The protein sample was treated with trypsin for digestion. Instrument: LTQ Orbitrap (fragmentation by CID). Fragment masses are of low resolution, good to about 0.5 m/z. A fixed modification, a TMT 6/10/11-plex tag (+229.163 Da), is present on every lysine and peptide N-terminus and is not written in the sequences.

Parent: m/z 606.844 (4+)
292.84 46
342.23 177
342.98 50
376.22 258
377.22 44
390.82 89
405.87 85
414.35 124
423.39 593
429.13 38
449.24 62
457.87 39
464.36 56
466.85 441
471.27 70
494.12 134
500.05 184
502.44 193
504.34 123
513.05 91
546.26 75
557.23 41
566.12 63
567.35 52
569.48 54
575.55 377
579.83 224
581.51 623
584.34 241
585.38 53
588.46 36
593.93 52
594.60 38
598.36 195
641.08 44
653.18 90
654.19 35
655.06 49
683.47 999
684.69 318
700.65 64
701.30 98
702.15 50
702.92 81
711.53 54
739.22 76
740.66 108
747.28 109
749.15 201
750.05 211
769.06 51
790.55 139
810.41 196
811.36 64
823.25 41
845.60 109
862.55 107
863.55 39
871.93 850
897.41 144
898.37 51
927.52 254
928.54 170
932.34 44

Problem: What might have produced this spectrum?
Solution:
- QILVPFPPQTAASPDEQK | 99%

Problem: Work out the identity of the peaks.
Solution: y(1) at 376.22, y(2) at 504.34, y(5)^2 at 423.39, y(6)^2 at 466.85, y(7)^2 at 502.44, y(9)^2 at 588.46, y(11)^2 at 701.30, y(14)^2 at 871.93, b(2) at 471.27, b(3) at 584.34, b(4) at 683.47, b(6) at 927.52, b(11)^2 at 711.53, b(13)^2 at 790.55, y(14)-18^2 at 862.55, y(1) iso1 at 377.22, b(3) iso1 at 585.38, b(6) iso1 at 928.54

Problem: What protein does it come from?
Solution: DNA-directed RNA polymerase III subunit RPC5 (POLR3E, Q9NVU0), residues 618 to 635.

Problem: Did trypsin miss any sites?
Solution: No site was missed.

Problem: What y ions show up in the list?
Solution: y1, y2, y5, y6, y7, y9, y11 and y14.